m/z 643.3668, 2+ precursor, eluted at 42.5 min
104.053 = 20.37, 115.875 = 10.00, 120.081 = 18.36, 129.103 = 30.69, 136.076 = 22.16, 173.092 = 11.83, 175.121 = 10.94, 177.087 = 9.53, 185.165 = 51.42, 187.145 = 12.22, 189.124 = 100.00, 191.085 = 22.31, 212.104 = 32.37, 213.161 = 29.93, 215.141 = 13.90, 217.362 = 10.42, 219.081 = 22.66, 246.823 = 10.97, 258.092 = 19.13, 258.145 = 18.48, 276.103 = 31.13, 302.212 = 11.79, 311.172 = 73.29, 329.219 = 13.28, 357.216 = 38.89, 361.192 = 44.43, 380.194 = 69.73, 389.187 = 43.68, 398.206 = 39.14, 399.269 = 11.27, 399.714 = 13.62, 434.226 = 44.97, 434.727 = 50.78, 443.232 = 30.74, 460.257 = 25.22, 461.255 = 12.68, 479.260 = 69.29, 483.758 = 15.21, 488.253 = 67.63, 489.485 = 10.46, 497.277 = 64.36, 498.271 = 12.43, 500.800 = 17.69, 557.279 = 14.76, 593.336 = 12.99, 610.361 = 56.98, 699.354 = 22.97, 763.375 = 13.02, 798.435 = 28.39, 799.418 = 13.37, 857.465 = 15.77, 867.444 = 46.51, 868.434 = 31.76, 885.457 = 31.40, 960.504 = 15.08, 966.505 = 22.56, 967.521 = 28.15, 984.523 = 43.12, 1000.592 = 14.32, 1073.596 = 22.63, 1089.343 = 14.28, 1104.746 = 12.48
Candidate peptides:
1. MSGLVPNVSVIVA [99%]
Formula: C57H100N14O17S | Monoisotopic mass: 1284.7112 Da | Backbone bonds with an ion: 8 of 12 | Neutral mass: 1284.719 Da | Peptide ends: one end was not made by the enzyme | Order taken from the database: M1-S2, P6-N7, V8-S9, V12-A13
Ions assigned: 189.124 y2+, 311.172 VPN internal, 488.253 b5+, 497.277 PNVSV internal, 610.361 PNVSVI internal, 867.444 b9-H2O+, 361.192 a4+, 389.187 b4+, 984.523 b10+, 398.206 PNVS internal, 357.216 SGLV internal, 868.434 b9-NH3+, 885.457 b9+, 276.103 b3+, 699.354 b7+, 219.081 b2+, 966.505 b10-H2O+, 191.085 a2+, 104.053 imm M, 258.092 b3-H2O+, 258.145 SGL internal, 857.465 a9+, 302.212 y3+

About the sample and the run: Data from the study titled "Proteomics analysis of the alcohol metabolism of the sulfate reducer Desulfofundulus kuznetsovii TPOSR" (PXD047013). Organism of origin: Desulfofundulus sp. TPOSR. Sample conditions: strain: TPOSR (DSM 110707); genome: GCF_011393055.1; material: cells; treatment: lactate (20 mM) as electron donor; time: mid-exponential phase. Protein digestion was performed with trypsin. Instrument used: Orbitrap Exploris 480. Fragmentation used: HCD.